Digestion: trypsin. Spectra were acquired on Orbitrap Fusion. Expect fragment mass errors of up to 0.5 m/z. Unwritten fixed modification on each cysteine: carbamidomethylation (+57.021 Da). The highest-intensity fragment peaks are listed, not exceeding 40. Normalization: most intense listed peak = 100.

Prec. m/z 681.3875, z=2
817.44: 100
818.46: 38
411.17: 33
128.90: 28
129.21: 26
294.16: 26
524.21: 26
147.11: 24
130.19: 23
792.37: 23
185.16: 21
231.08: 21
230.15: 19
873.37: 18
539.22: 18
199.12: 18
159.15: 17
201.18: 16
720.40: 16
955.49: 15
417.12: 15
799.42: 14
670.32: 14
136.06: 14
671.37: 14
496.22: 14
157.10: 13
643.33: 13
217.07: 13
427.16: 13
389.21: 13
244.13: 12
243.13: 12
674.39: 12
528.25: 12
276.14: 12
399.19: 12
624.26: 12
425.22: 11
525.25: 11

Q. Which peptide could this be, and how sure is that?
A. LSDTKPLAEIFK
Chance of being right: 0.99

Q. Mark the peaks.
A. 147.11: y1; 201.18: b2; 276.14: y2-H2O; 294.16: y2; 389.21: a4 or y3-H2O; 399.19: b4-H2O; 417.12: b4; 528.25: b5-NH3; 624.26: b6-H2O; 720.40: y6; 799.42: y7-H2O; 817.44: y7; 818.46: y7 isotope; 955.49: b9